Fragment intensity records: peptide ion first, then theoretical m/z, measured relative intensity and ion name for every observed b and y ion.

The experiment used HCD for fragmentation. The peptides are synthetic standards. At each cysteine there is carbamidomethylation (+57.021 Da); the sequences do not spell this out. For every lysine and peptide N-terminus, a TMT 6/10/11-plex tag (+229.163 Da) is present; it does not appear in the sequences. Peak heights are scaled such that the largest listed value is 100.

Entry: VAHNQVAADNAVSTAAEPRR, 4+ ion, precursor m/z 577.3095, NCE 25
214.640 8 y3^2
269.171 4 b3^2
326.192 17 b4^2
390.222 62 b5^2
439.756 42 b6^2
475.274 12 b7^2
537.335 17 b3
568.307 4 b9^2
586.313 8 y11^2
643.826 12 y12^2
660.847 8 b11^2
679.345 25 y13^2
714.863 100 y14^2
764.397 50 y15^2
828.427 12 y16^2

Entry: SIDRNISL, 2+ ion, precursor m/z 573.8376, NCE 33
219.134 67 y2
351.211 67 b4^2
408.232 67 b5^2
464.774 67 b6^2
508.290 100 b7^2
545.313 100 b3
602.362 67 y5

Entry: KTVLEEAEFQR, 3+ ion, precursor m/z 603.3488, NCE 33
175.119 67 y1
294.218 26 b1^2
303.178 7 y2
344.742 50 b2^2
394.276 100 b3^2
450.246 39 y3
450.818 48 b4^2
515.339 54 b5^2
579.289 6 y4
579.860 69 b6^2
587.428 4 b1
615.379 58 b7^2
650.326 24 y5
679.900 88 b8^2
688.476 1 b2
753.434 14 b9^2
779.368 16 y6
817.464 11 b10^2
900.628 1 b4
908.411 16 y7
1021.495 25 y8
1029.671 2 b5
1120.563 6 y9
1221.611 7 y10
1358.793 1 b8

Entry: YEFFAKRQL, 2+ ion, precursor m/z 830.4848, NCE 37
387.263 3 y4^2
393.234 74 b1
416.262 18 y3
422.782 2 y5^2
496.316 4 y6^2
522.276 100 b2
569.850 32 y7^2
622.858 15 b6^2
634.372 8 y8^2
669.345 40 b3
700.908 51 b7^2
764.937 22 b8^2
816.413 35 b4
844.557 20 y5
887.450 21 b5
991.625 21 y6
1138.693 39 y7
1267.736 33 y8

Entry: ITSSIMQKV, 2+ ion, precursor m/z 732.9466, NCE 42
343.254 96 b1
444.302 42 b2
475.344 61 y2
531.334 36 b3
603.403 44 y3
618.366 100 b4
674.407 12 b8^2
731.450 60 b5
734.443 53 y4
847.527 11 y5
862.491 35 b6
934.559 13 y6
990.549 21 b7
1021.591 15 y7
1122.639 33 y8

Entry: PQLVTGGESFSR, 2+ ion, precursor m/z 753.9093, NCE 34
175.119 79 y1
262.151 12 y2
327.223 4 b1
409.219 9 y3
455.282 86 b2
496.251 94 y4
568.366 95 b3
667.434 100 b4
682.315 9 y6
739.337 35 y7
768.482 43 b5
825.503 13 b6
840.385 62 y8
882.525 23 b7
939.453 52 y9
1011.567 43 b8
1052.537 27 y10
1098.599 26 b9
1180.596 14 y11
1245.668 9 b10
1332.700 20 b11

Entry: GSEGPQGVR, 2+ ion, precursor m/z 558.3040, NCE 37
175.119 100 y1
331.209 9 y3
374.224 9 b2
503.266 42 b3
560.288 60 b4
613.342 57 y6
742.384 13 y7
785.399 32 b6
842.421 61 b7
941.489 30 b8

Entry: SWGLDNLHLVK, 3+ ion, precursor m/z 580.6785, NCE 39
317.202 8 b1
363.247 28 y4^2
376.276 54 y1
419.789 2 y5^2
475.344 100 y2
476.811 2 y6^2
503.282 8 b2
560.303 19 b3
576.804 21 b8^2
588.428 88 y3
619.377 2 y9^2
633.346 4 b9^2
673.387 15 b4
682.880 1 b10^2
712.417 1 y10^2
725.487 24 y4
788.414 46 b5
838.571 1 y5
902.457 63 b6
1015.541 38 b7
1152.600 1 b8

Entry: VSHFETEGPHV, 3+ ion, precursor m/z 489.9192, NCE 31
118.086 6 y1
255.145 22 y2
277.168 71 b3^2
329.239 7 b1
350.703 26 b4^2
352.198 8 y3
409.219 22 y4
415.224 56 b5^2
416.271 26 b2
458.214 6 y8^2
465.748 20 b6^2
530.269 10 b7^2
538.262 9 y5
553.330 100 b3
558.780 80 b8^2
607.306 18 b9^2
639.310 42 y6
675.836 5 b10^2
700.398 5 b4
768.352 39 y7
829.441 7 b5
915.421 20 y8

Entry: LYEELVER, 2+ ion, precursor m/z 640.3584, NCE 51
175.119 100 y1
304.162 13 y2
343.254 67 b1
403.230 5 y3
506.318 48 b2
516.314 11 y4
635.360 75 b3
645.357 8 y5
764.403 45 b4
774.399 2 y6
877.487 3 b5
937.463 3 y7

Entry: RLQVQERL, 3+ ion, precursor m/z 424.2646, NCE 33
132.102 13 y1
193.639 21 b1^2
250.181 5 b2^2
273.156 3 y4^2
288.203 33 y2
314.211 18 b3^2
322.690 1 y5^2
363.745 18 b4^2
417.246 43 y3
427.774 72 b5^2
492.295 100 b6^2
499.355 46 b2
545.304 95 y4
644.373 36 y5
772.431 11 y6
885.515 6 y7

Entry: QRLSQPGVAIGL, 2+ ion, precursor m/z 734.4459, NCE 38
132.102 3 y1
189.123 10 y2
302.207 4 y3
358.229 2 b1
470.282 4 b6^2
472.313 1 y5
498.793 47 b7^2
514.330 2 b2
548.327 80 b8^2
583.846 100 b9^2
626.387 13 y7
627.414 1 b3
640.388 15 b10^2
668.899 10 b11^2
714.446 3 b4
842.505 10 b5
996.579 7 b7
1095.647 6 b8
1166.684 12 b9

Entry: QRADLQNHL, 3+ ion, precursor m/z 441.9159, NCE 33
257.669 3 b2^2
269.161 10 y2
350.701 33 b4^2
358.229 3 b1
383.204 34 y3
407.243 4 b5^2
471.272 30 b6^2
511.262 2 y4
528.293 100 b7^2
596.823 8 b8^2
624.346 2 y5
700.394 1 b4
941.537 2 b6
1055.579 3 b7

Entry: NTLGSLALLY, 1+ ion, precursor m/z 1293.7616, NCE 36
295.165 1 y2
344.213 30 b1
445.261 52 b2
558.345 34 b3
615.366 46 b4
702.398 100 b5
815.482 72 b6
886.520 93 b7
999.604 25 b8
1112.688 4 b9